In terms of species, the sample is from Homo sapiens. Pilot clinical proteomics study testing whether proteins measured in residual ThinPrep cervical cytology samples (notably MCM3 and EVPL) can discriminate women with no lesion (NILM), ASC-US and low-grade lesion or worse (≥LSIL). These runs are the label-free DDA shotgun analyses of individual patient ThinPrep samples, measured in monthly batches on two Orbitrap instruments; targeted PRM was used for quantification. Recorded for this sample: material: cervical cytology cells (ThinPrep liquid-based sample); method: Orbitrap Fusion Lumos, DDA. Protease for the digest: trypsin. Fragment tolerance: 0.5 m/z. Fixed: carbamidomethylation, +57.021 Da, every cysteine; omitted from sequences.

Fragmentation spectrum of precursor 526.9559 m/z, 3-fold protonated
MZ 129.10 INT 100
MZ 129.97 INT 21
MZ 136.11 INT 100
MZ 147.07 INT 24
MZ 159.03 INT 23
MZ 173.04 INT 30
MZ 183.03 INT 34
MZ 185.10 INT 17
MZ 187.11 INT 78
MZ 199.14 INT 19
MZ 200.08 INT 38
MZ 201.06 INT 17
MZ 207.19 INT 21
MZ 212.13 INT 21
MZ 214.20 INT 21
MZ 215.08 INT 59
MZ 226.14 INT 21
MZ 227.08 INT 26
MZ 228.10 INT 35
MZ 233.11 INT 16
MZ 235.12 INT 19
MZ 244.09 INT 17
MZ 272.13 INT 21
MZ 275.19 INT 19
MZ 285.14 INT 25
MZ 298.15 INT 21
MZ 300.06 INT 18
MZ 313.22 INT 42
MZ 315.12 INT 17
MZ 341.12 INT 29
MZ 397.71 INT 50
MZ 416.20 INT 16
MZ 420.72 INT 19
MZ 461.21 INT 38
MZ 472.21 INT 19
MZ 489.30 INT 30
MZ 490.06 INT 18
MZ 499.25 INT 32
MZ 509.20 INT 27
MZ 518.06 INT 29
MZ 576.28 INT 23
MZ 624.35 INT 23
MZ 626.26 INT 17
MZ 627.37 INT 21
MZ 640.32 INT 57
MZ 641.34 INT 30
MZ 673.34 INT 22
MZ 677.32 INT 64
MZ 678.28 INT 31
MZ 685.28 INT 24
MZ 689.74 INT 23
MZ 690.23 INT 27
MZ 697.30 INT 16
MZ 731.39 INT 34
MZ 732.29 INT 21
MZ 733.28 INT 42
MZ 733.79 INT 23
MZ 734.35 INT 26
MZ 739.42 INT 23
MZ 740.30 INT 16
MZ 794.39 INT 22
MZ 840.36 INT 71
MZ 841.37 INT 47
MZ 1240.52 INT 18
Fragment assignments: 147.07 [y1]; 275.19 [y2]; 461.21 [y3]; 576.28 [y4]; 677.32 [y5]; 840.36 [y6]; 420.72 [y6^2+]; 1240.52 [y10]; 685.28 [y11^2+]; 733.28 [y12^2+]; 489.30 [y12^3+]; 640.32 [b6]; 739.42 [b7]; 129.10 [y1-H2O]; 183.03 [a2]; 136.11 [Imm-Y]; 159.03 [Imm-W]; 641.34 [b6 isotope]; 678.28 [y5 isotope]; 841.37 [y6 isotope]
Assignment: IPKSDVVYTDWKK
Conf.: very high, 99%
Alternatives: none found
Mass error: +0.3 ppm | Bond coverage: 10 of 12 | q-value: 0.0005 | Protein match: Alpha-1-acid glycoprotein 1 (ORM1, P02763) | Residues: 168-180 | Organism: Homo sapiens | Observed mass: 1577.846 Da | Residues the ladder does not order: S4-V6